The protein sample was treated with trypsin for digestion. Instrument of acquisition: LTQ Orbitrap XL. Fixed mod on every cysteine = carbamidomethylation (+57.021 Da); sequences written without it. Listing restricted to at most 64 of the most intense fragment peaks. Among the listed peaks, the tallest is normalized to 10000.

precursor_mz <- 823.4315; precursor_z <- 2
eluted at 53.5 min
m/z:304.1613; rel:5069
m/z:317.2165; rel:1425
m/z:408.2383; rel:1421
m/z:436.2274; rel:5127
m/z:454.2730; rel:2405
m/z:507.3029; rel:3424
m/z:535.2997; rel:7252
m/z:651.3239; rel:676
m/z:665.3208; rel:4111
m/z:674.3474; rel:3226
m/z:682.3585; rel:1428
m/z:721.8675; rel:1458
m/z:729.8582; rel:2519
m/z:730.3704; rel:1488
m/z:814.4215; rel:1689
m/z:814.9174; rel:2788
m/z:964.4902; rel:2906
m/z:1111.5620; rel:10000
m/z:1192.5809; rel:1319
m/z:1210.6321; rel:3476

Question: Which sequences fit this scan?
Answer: LGQHVFGTNTHHLGK [very strong, 99%]

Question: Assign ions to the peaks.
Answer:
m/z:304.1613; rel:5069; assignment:internal VFG
m/z:317.2165; rel:1425; assignment:y3
m/z:408.2383; rel:1421; assignment:unknown
m/z:436.2274; rel:5127; assignment:b4
m/z:454.2730; rel:2405; assignment:y4
m/z:507.3029; rel:3424; assignment:a5
m/z:535.2997; rel:7252; assignment:b5
m/z:651.3239; rel:676; assignment:unknown
m/z:665.3208; rel:4111; assignment:b12^2
m/z:674.3474; rel:3226; assignment:y12^2
m/z:682.3585; rel:1428; assignment:b6
m/z:721.8675; rel:1458; assignment:b13^2
m/z:729.8582; rel:2519; assignment:y13-NH3^2
m/z:730.3704; rel:1488; assignment:unknown
m/z:814.4215; rel:1689; assignment:prec-H2O^2
m/z:814.9174; rel:2788; assignment:prec-NH3^2
m/z:964.4902; rel:2906; assignment:y9
m/z:1111.5620; rel:10000; assignment:y10
m/z:1192.5809; rel:1319; assignment:b11
m/z:1210.6321; rel:3476; assignment:y11

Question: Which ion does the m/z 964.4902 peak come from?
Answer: m/z 964.4902 is identified as y9, representing the last 9 residues (GTNTHHLGK), charge 1+.

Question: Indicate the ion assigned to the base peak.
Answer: Assignment for m/z 1111.5620: y10, i.e. the last 10 residues (FGTNTHHLGK), charge 1+.